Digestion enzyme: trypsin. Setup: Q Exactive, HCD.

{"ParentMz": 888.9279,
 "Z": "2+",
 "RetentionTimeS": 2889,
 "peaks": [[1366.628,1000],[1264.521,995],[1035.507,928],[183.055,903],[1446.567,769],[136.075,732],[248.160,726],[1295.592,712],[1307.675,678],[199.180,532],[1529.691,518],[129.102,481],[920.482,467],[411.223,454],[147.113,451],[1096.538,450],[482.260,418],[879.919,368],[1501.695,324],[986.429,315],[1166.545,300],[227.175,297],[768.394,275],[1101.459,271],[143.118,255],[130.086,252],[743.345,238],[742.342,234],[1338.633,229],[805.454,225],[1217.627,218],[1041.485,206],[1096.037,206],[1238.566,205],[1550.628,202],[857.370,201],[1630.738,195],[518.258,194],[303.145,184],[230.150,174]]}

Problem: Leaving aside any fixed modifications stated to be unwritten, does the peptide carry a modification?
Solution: Negative.

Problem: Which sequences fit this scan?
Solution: YRISTAIDDMEAYTK (99%)

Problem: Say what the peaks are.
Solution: y1-H2O 129.10; y1-NH3 130.09; Y immonium 136.08; y1 147.11; y2-H2O 230.15; y2 248.16; b2-NH3 303.15; y3 411.22; y4 482.26; b9^2 518.26; y6 742.34; b7 805.45; y7 857.37; precursor-H2O^2 879.92; b8 920.48; b9 1035.51; b10 1166.55; b11 1295.59; a12 1338.63; b12 1366.63; a13 1501.70; b13 1529.69; b14 1630.74

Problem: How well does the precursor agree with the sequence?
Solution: Computed m/z 888.9273, giving +0.7 ppm error.